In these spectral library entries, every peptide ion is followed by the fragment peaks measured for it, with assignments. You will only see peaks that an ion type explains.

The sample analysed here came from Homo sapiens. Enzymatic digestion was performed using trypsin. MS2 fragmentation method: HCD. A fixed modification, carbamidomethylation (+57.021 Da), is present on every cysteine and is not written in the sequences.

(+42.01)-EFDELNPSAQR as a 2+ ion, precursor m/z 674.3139
BEGIN PEAKS
* [101.071, 5] immonium Q
* [102.055, 17] immonium E
* [120.081, 28] immonium F
* [144.065, 7] a1
* [175.119, 18] y1
* [200.139, 5] internal-LN-CO
* [228.134, 27] internal-LN
* [245.077, 17] internal-DE
* [291.133, 29] a2
* [301.118, 20] b2-H2O
* [303.178, 6] y2
* [319.128, 5] b2
* [374.216, 15] y3
* [416.144, 14] b3-H2O
* [434.155, 26] b3
* [545.188, 13] b4-H2O
* [558.298, 100] y5
* [563.197, 22] b4
* [672.342, 65] y6
* [785.423, 33] y7
* [914.468, 30] y8
* [1029.500, 29] y9
END PEAKS
Posterior probability: 99%

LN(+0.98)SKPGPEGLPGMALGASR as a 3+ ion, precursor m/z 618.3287
BEGIN PEAKS
* [127.088, 3] internal-PG-CO
* [155.083, 16] internal-PG
* [175.120, 4] y1
* [216.136, 2] internal-SK
* [227.104, 2] internal-PE
* [229.120, 4] b2
* [262.153, 2] y2
* [284.127, 3] internal-GPE
* [286.124, 10] internal-PGM
* [333.191, 3] y3
* [357.162, 11] internal-PGMA
* [381.179, 9] internal-PGPE
* [390.212, 41] y4
* [426.239, 2] b4-H2O
* [430.230, 79] y9++
* [432.220, 3] b9-H2O++
* [438.201, 4] internal-PGPEG
* [441.224, 6] b9++
* [444.249, 4] b4
* [470.246, 6] internal-PGMAL
* [497.764, 2] b10++
* [503.298, 31] y5
* [523.291, 8] b5-H2O
* [551.288, 16] internal-PGPEGL
* [574.336, 35] y6
* [598.319, 2] b6
* [705.374, 24] y7
* [762.398, 37] y8
* [812.930, 4] y17++
* [824.415, 3] b8
* [842.424, 3] y9-NH3
* [853.446, 3] a9
* [859.451, 100] y9
* [863.432, 5] b9-H2O
* [870.447, 10] y18++
* [881.442, 31] b9
* [966.529, 5] a10
* [976.518, 7] b10-H2O
* [994.528, 36] b10
* [1029.555, 3] y11
* [1148.599, 3] b12
* [1409.722, 3] y15
END PEAKS
Posterior probability: 99%

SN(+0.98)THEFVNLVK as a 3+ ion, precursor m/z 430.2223
BEGIN PEAKS
* [110.072, 51] immonium H
* [120.081, 50] immonium F
* [129.102, 74] y1-H2O
* [130.086, 75] y1-NH3
* [147.113, 99] y1
* [175.071, 38] a2
* [200.139, 47] internal-NL-CO
* [203.066, 36] b2
* [214.119, 20] internal-VN
* [221.104, 20] internal-TH-H2O
* [228.134, 40] internal-NL
* [228.171, 13] y2-H2O
* [239.114, 100] internal-TH
* [246.181, 71] y2
* [249.098, 13] internal-HE-H2O
* [267.108, 22] internal-HE
* [327.202, 62] internal-VNL
* [350.143, 11] b6-H2O++
* [354.141, 10] internal-N(+0.98)TH
* [359.265, 33] y3
* [361.186, 14] internal-FVN
* [368.156, 40] internal-THE
* [423.163, 18] b4-H2O
* [441.173, 13] b4
* [456.282, 25] y4-NH3
* [473.308, 77] y4
* [483.183, 19] internal-N(+0.98)THE
* [493.275, 41] y8++
* [515.227, 19] internal-THEF
* [543.800, 23] y9++
* [552.204, 20] b5-H2O
* [570.215, 38] b5
* [572.376, 31] y5
* [699.271, 28] b6-H2O
* [717.281, 34] b6
* [719.446, 37] y6
* [848.487, 55] y7
END PEAKS
Posterior probability: 99%

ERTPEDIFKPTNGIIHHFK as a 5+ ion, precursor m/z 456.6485
BEGIN PEAKS
* [110.072, 14] immonium H
* [120.082, 21] immonium F
* [129.103, 85] y1-H2O
* [147.114, 7] y1
* [171.115, 7] internal-GI
* [199.109, 9] internal-TP
* [201.125, 45] internal-DI-CO
* [227.105, 7] internal-PE
* [229.119, 10] internal-DI
* [233.626, 7] b4-H2O++
* [268.142, 16] b2-H2O
* [269.124, 6] b2-NH3
* [276.173, 23] y2-H2O
* [284.654, 9] y4++
* [285.137, 6] internal-HF
* [286.154, 12] b2
* [294.183, 14] y2
* [298.148, 7] b5-H2O++
* [341.197, 34] y5++
* [342.133, 6] internal-PED
* [359.207, 8] a3
* [369.191, 100] b3-H2O
* [387.202, 28] b3
* [426.251, 8] y7++
* [431.245, 29] y3
* [480.273, 12] y12+++
* [480.608, 13] y12+++ isotope
* [483.270, 10] y8++
* [517.966, 6] y13+++
* [518.305, 8] y13+++ isotope
* [533.798, 6] y9++
* [556.314, 16] y14+++
* [556.646, 19] y14+++ isotope
* [568.304, 25] y4
* [573.318, 15] y10-H2O++
* [573.817, 20] y10-H2O++ isotope
* [582.324, 81] y10++
* [595.287, 13] b5-H2O
* [613.298, 9] b5
* [646.371, 14] y11++
* [681.389, 34] y5
* [710.316, 23] b6-H2O
* [719.909, 14] y12++
* [728.326, 30] b6
* [851.496, 7] y7
* [965.539, 8] y8
* [1163.641, 10] y10
END PEAKS
Posterior probability: 99%

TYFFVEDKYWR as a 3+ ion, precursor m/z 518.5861
BEGIN PEAKS
* [120.081, 89] immonium F
* [136.076, 40] immonium Y
* [158.092, 2] y1-NH3
* [159.092, 2] immonium W
* [175.119, 15] y1
* [201.124, 7] internal-VE-CO
* [219.149, 17] internal-FV-CO
* [229.118, 4] internal-VE
* [237.123, 100] a2
* [244.129, 3] internal-DK
* [247.144, 5] internal-FV
* [265.118, 10] b2
* [267.149, 36] internal-FF-CO
* [283.144, 10] internal-YF-CO
* [295.144, 20] internal-FF
* [311.139, 5] internal-YF
* [361.199, 7] y2
* [384.198, 3] y5++
* [439.709, 6] y6-H2O++
* [448.717, 3] y6++
* [498.250, 9] y7++
* [524.260, 11] y3
* [571.785, 9] y8++
* [645.322, 5] y9++
* [652.356, 21] y4
* [767.383, 18] y5
* [878.411, 4] y6-H2O
* [879.395, 3] y6-NH3
* [896.425, 32] y6
* [995.495, 31] y7
* [1142.560, 8] y8
END PEAKS
Posterior probability: 99%